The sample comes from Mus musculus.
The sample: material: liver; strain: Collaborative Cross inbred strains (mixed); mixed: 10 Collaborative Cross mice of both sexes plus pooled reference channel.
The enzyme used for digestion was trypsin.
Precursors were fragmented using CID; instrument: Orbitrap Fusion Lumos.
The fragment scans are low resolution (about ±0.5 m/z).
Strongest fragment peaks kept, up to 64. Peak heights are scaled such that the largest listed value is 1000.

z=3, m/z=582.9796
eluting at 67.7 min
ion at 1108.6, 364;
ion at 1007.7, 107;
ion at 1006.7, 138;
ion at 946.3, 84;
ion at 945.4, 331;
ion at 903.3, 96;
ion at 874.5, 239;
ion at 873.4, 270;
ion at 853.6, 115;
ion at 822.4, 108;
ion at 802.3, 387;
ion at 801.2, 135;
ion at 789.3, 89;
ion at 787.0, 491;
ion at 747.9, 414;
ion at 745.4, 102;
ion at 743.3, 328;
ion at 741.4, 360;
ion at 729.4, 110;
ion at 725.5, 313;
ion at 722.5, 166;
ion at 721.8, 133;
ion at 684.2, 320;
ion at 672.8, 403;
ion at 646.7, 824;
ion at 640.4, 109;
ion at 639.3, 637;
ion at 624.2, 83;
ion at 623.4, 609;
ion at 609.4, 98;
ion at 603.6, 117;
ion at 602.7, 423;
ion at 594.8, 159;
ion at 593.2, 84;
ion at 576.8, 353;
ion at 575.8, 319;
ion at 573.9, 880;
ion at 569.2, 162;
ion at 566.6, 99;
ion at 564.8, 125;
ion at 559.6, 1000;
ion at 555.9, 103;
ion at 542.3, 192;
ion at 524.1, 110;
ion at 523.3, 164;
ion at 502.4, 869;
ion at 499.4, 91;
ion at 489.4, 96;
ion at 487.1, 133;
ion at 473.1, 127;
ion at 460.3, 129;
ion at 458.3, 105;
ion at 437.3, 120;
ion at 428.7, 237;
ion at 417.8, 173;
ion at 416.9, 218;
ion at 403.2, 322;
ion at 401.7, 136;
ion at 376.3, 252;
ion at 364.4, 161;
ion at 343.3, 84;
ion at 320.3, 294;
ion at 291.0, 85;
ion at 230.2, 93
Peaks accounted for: 403.2: y3 +IDR, 502.4: y4 +V, 639.3: y5 +H, 320.3: y5^2+, 802.3: y6 +Y, 401.7: y6^2+, 873.4: y7 +A, 437.3: y7^2+, 594.8: y10^2+ +PSM, 460.3: b2 +[+229.1629]-MV, 743.3: b5 +VPS, 945.4: b7 +MA, 473.1: b7^2+, 1108.6: b8 +Y, 623.4: b9^2+ +H, 672.8: b10^2+ +V, 729.4: b11^2+ +I, 787.0: b12^2+ +D, 725.5: b5-H2O, 640.4: y5 isotope, 946.3: b7 isotope
Possible identities:
1. [+229.1629]-MVVPSMAYHVIDR (99%)
Modified residues: a TMT 6/10/11-plex tag on the N-terminus | Chemical formula: C75[13C]4H128N19[15N]O20S2 | Mass error: +0.6 ppm | Intensity explained: 41% | Cleavages seen: 10 of 12 | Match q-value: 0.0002 | Protein's organism: Mus musculus | Observed mass: 1745.917 Da